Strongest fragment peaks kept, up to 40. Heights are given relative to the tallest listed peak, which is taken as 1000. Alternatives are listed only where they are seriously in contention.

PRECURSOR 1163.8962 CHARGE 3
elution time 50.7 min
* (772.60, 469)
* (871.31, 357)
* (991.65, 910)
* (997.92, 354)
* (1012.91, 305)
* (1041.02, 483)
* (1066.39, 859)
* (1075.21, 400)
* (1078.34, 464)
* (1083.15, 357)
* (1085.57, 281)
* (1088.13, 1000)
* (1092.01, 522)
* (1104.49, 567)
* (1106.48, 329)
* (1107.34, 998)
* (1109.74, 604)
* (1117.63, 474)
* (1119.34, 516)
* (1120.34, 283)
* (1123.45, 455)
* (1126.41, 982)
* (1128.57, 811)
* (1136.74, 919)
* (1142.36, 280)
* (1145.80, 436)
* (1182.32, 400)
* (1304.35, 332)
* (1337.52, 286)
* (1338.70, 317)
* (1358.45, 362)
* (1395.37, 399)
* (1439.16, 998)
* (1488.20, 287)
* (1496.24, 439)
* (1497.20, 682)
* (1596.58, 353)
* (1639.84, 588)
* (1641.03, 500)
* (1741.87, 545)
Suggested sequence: IPSTVDSNYQQSSVN(deam)QPVNAMSSQAANARPTPK selected as M+1
Estimated confidence: less likely, 25%
Alternatives: IPSTVDSNYQ(deam)QSSVNQPVN(deam)AMSSQAANARPTPK, less likely, 10%; IPSTVDSNYQQSSVNQPVNAMSSQ(deam)AAN(deam)ARPTPK, less likely, 10%; IPSTVDSNYQQSSVNQPVN(deam)AMSSQAAN(deam)ARPTPK, less likely, 5%; something else, about even, 50%
Observed mass: 3488.667 Da (M+1 peak)
Annotation under the best match: 772.60 = y_15²⁺, 997.92 = y_28³⁺, 1066.39 = b_20²⁺, 1128.57 = y_22²⁺, 1358.45 = y_13, 1395.37 = y_26²⁺, 1439.16 = y_27²⁺, 1496.24 = y_28²⁺, 1596.58 = y_30²⁺, 1639.84 = y_31²⁺

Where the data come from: The sample was digested using trypsin. The method of fragmentation was CID. Fragment tolerance: 0.5 m/z.